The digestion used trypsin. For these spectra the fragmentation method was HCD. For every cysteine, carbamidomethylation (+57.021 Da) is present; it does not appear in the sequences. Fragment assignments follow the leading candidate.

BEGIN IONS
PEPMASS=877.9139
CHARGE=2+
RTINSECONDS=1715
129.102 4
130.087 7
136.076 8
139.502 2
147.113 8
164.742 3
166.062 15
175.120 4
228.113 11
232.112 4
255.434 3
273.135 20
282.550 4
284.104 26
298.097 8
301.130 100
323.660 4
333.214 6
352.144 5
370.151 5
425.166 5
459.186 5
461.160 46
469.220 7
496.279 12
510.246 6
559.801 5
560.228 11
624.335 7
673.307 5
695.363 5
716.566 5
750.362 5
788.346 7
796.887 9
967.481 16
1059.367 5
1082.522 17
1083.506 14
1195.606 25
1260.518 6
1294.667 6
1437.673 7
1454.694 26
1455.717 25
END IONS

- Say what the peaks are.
  - y1-H2O+, 129.10
- y1-NH3+, 130.09
- Imm-Y, 136.08
- y1+, 147.11
- a2+, 273.14
- int. HC, 298.10
- b2+, 301.13
- y3+, 333.21
- b3+, 461.16
- y4+, 496.28
- int. HCVI, 510.25
- b4+, 560.23
- y5+, 624.34
- b5+, 673.31
- y6+, 695.36
- b6+, 788.35
- y9+, 967.48
- y10+, 1082.52
- y11+, 1195.61
- y12+, 1294.67
- y13-NH3+, 1437.67
- y13+, 1454.69

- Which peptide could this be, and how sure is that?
  1) YHCVIDGTNAQYSVK: 99%

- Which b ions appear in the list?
  b2, b3, b4, b5 and b6.